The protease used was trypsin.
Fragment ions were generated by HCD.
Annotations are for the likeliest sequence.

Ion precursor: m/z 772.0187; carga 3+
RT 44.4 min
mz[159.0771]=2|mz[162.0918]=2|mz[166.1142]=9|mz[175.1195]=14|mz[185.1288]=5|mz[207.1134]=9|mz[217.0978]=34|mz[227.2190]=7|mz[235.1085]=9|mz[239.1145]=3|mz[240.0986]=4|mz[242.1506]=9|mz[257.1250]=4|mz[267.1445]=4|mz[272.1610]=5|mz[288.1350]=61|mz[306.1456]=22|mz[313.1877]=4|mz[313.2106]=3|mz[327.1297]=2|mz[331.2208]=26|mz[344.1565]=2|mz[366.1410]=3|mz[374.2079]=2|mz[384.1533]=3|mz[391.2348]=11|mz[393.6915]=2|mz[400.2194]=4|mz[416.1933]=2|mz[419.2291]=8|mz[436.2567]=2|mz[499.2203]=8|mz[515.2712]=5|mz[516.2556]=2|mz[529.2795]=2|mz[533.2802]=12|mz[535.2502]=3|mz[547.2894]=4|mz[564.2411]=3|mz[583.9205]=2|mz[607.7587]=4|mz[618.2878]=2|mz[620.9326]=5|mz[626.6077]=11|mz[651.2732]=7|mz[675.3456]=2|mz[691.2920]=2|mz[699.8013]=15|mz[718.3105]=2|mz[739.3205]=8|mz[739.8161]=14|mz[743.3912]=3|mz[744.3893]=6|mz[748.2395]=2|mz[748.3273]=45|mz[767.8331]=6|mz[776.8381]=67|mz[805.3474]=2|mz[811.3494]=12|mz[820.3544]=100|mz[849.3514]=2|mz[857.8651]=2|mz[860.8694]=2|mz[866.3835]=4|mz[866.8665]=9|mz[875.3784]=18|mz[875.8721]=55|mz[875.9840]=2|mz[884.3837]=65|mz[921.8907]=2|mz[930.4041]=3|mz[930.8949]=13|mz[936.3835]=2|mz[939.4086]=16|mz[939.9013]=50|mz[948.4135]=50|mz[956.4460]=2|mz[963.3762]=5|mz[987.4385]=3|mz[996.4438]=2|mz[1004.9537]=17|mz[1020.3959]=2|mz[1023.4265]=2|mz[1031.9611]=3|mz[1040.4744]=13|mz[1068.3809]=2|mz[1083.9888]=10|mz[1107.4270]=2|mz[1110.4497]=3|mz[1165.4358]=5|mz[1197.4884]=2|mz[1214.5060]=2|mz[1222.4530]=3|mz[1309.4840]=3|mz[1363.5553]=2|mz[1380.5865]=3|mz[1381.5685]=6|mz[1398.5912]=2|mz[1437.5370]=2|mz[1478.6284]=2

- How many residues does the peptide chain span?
  A total of 22 residues.

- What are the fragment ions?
  175.1195 y(1) | 331.2208 y(2) | 166.1142 y(2)^2+ | 533.2802 y(4) | 267.1445 y(4)^2+ | 866.3835 y(7) | 564.2411 y(10)^2+ | 1214.5060 y(11) | 607.7587 y(11)^2+ | 651.2732 y(12)^2+ | 1398.5912 y(13) | 699.8013 y(13)^2+ | 748.3273 y(14)^2+ | 776.8381 y(15)^2+ | 820.3544 y(16)^2+ | 884.3837 y(17)^2+ | 948.4135 y(18)^2+ | 1004.9537 y(19)^2+ | 1040.4744 y(20)^2+ | 1083.9888 y(21)^2+ | 235.1085 b(2) | 306.1456 b(3) | 419.2291 b(4) | 547.2894 b(5) | 675.3456 b(6) | 313.2106 y(2)-H2O | 515.2712 y(4)-H2O | 516.2556 y(4)-NH3 | 849.3514 y(7)-NH3 | 936.3835 y(8)-NH3 | 1023.4265 y(9)-NH3 | 1110.4497 y(10)-NH3 | 1197.4884 y(11)-NH3 | 1380.5865 y(13)-H2O | 1381.5685 y(13)-NH3 | 691.2920 y(13)-NH3^2+ | 1478.6284 y(14)-NH3 | 739.3205 y(14)-H2O^2+ | 739.8161 y(14)-NH3^2+ | 767.8331 y(15)-H2O^2+ | 811.3494 y(16)-H2O^2+ | 875.3784 y(17)-H2O^2+ | 875.8721 y(17)-NH3^2+ | 939.4086 y(18)-H2O^2+ | 939.9013 y(18)-NH3^2+ | 996.4438 y(19)-NH3^2+ | 1031.9611 y(20)-NH3^2+ | 217.0978 b(2)-H2O | 288.1350 b(3)-H2O | 529.2795 b(5)-H2O | 207.1134 a(2) | 391.2348 a(4) | 159.0771 int SA | 185.1288 int AL | 242.1506 int LQ | 257.1250 int QQ | 272.1610 int SAL | 313.1877 int ALQ | 344.1565 int QQS | 400.2194 int SALQ

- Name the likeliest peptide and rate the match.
  FSALQQSGPPSSSSSSMDSDRR (99%)

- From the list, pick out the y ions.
  y1, y2, y4, y7, y10, y11, y12, y13, y14, y15, y16, y17, y18, y19, y20 and y21.

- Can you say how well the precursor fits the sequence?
  With a calculated m/z of 772.0170, the error comes to +2.2 ppm.